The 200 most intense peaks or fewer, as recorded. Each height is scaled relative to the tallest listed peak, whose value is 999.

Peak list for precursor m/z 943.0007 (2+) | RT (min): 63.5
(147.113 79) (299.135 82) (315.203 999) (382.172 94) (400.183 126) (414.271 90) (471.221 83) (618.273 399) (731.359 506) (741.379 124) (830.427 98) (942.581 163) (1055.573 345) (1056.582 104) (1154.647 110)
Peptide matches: {"(+57.02)-ATSTAELVVQGEEVVPAK": 0.40, "anything else": 0.60}
Ion assignments:
y_1: 147.113
b_3-18: 299.135
y_3: 315.203
b_4-18: 400.183
y_4: 414.271
b_5-18: 471.221
b_6: 618.273
b_7: 731.359
b_8: 830.427
y_10: 1055.573
y_10 13C: 1056.582
y_11: 1154.647

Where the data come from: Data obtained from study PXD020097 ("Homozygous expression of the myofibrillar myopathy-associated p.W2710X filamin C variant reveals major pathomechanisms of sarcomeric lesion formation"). The analysed material came from Mus musculus. Recorded for this sample: material: soleus muscle fiber sarcoplasm, laser-microdissected; extract: tryptic digest. Protein cleavage by trypsin. Acquired on Q Exactive.